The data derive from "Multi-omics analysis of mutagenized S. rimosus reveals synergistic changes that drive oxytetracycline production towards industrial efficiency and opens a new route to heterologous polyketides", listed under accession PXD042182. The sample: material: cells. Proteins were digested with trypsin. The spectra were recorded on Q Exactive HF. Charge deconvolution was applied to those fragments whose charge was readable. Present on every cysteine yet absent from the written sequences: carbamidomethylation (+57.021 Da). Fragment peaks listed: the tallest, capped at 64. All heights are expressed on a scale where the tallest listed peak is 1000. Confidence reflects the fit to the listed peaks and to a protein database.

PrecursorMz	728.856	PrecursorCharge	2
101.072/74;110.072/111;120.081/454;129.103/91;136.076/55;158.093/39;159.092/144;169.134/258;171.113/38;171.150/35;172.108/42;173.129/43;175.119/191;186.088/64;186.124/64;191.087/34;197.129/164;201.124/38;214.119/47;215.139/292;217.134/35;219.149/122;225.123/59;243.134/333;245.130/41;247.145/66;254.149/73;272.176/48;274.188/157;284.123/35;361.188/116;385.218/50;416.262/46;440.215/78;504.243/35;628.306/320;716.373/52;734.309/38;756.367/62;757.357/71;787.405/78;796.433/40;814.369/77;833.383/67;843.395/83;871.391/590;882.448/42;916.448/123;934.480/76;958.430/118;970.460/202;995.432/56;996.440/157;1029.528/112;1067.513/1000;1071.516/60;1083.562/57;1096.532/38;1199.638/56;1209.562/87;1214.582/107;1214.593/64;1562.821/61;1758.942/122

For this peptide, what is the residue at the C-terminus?
R, that is, arginine.

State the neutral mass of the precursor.
1455.697 Da, i.e. (m/z − 1.00728) × 2.

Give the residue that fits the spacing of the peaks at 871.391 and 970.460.
The gap equals 99.069 and corresponds to valine (V), which has a residue mass of 99.068.

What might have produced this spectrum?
{"ELFPVGGEPSGPDR": 0.99}

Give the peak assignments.
y1+ = 175.119, y6+ = 628.306, y8+ = 814.369, y9+ = 871.391, y10+ = 970.460, y11+ = 1067.513, y12+ = 1214.582, b2+ = 243.134, y1-NH3+ = 158.093, b2-H2O+ = 225.123, a2+ = 215.139, int PV-CO = 169.134, int PV = 197.129, int VGG = 214.119, int FP-CO = 217.134, int FP = 245.130, int PVG = 254.149, int GEP = 284.123, int PVGGE = 440.215, imm F = 120.081

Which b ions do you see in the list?
b2.

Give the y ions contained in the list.
y1, y6, y8, y9, y10, y11 and y12.